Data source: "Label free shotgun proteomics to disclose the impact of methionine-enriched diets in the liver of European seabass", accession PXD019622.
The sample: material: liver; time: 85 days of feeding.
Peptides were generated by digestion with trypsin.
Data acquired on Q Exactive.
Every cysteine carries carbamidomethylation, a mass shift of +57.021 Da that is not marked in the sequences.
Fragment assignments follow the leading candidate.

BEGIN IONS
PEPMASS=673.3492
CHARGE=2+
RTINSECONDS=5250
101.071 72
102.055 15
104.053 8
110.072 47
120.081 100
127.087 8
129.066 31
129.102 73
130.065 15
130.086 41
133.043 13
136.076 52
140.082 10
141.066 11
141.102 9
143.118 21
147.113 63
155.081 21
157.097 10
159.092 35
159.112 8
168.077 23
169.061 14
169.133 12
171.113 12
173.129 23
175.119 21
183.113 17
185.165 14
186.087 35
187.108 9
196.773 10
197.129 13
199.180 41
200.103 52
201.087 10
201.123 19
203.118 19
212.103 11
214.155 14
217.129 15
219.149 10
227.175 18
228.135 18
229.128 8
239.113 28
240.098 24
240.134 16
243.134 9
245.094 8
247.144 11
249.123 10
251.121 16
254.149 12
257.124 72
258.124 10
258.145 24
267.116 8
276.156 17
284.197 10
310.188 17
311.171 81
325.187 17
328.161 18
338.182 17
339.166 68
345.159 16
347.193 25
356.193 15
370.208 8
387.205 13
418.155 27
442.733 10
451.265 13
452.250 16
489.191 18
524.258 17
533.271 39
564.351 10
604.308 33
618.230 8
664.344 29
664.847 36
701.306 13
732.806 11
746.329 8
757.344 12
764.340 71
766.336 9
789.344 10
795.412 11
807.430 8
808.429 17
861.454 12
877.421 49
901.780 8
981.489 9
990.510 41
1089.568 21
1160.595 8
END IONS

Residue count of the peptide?
Number of residues: 12.

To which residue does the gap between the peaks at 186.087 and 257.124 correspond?
The gap equals 71.037 and corresponds to alanine (A), which has a residue mass of 71.037.

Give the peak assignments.
147.113 [y1 +K]; 276.156 [y2 +E]; 347.193 [y3 +A]; 533.271 [y4 +W]; 604.308 [y5 +A]; 764.340 [y6 +C]; 877.421 [y7 +I]; 990.510 [y8 +L]; 1089.568 [y9 +V]; 186.087 [b2 +QG]; 257.124 [b3 +A]; 356.193 [b4 +V]; 129.102 [y1-H2O]; 130.086 [y1-NH3]; 258.145 [y2-H2O]; 746.329 [y6-H2O]; 168.077 [b2-H2O]; 169.061 [b2-NH3]; 239.113 [b3-H2O]; 240.098 [b3-NH3]; 338.182 [b4-H2O]; 339.166 [b4-NH3]; 451.265 [b5-H2O]; 452.250 [b5-NH3]; 564.351 [b6-H2O]; 795.412 [b8-H2O]; 981.489 [b9-H2O]; 101.071 [a1]; 229.128 [a3]; 664.344 [prec-H2O(2+)]; 129.066 [int(GA)]; 143.118 [int(AV-CO)]; 171.113 [int(AV)]; 199.180 [int(LI-CO)]; 201.087 [int(AE)]; 227.175 [int(LI)]; 228.135 [int(GAV)]; 258.124 [int(AW)]; 284.197 [int(AVL)]; 345.159 [int(ICA)]; 387.205 [int(LIC)]; 418.155 [int(CAW)]; 489.191 [int(CAWA)]; 102.055 [imm. E]; 133.043 [imm. C(cam)]; 159.092 [imm. W]; 664.847 [prec-H2O(2+) M+1]

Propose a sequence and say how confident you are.
QGAVLICAWAEK - high, 99%

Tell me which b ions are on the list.
b2, b3 and b4.

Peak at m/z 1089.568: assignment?
The ion observed at m/z 1089.568 is y9. It represents the last 9 residues (VLICAWAEK), charge 1+.